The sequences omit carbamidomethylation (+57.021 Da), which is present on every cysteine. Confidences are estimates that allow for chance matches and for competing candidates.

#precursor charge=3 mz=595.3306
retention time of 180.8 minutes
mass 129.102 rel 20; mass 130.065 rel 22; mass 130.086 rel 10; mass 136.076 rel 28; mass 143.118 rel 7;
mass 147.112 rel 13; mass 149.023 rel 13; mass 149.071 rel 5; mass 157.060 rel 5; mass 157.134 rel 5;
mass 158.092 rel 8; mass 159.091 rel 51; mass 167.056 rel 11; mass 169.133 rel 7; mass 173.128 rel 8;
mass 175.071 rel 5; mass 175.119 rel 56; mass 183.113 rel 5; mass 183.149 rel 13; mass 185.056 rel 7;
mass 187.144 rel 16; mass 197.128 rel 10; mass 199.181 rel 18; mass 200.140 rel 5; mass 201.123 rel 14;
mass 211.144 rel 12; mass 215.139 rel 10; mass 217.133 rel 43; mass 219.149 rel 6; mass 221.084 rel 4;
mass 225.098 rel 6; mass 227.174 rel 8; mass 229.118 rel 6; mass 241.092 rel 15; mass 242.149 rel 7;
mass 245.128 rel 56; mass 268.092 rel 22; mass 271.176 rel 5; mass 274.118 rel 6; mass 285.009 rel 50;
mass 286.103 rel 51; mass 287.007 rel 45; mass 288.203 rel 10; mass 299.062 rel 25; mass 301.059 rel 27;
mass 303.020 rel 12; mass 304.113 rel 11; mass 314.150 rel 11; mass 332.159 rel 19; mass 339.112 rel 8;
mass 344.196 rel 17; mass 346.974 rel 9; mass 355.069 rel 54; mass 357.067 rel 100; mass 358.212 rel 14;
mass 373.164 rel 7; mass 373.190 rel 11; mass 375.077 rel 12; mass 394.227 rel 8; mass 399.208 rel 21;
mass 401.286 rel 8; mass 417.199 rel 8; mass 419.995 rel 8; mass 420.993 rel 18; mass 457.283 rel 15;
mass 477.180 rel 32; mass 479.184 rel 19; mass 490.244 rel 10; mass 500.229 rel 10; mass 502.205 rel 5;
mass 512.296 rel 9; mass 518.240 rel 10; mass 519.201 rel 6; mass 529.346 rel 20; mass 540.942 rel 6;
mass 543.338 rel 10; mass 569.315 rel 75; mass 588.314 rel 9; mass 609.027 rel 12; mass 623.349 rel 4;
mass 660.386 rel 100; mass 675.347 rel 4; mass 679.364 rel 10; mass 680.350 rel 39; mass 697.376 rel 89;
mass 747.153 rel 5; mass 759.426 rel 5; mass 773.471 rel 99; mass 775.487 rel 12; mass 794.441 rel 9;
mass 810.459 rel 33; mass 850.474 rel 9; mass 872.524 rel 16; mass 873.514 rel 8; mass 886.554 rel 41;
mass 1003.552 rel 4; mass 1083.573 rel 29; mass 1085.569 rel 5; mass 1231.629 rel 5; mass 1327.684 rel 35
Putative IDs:
1. LPFVPFSWIQGLSHR (confidence 90%)
Formula: C87H126N22O19
Calculated mass: 1782.9570 Da
Matched intensity: 30%
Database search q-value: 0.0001
What each peak is:
ion	m/z
y1	175.119
y3	399.208
y4	512.296
y5	569.315
y6	697.376
y7	810.459
y9	1083.573
y11	1327.684
b2	211.144
b3	358.212
b4	457.283
y1-17	158.092
y6-18	679.364
y6-17	680.350
a2	183.149
PFS-18 internal	314.150
PFS internal	332.159
PFV internal	344.196
PFSW internal	518.240
PFVPF internal	588.314
PFVPFS internal	675.347
immonium W	159.091

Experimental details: The sample was prepared from Schistosoma mansoni. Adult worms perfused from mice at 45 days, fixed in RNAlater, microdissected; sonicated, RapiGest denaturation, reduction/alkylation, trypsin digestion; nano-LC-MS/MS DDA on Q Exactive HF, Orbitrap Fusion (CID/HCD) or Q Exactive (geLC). Experimental condition: material: male posterior third (back end); time: adult, 45 days after mouse infection; sex: male. Digestion was done with trypsin.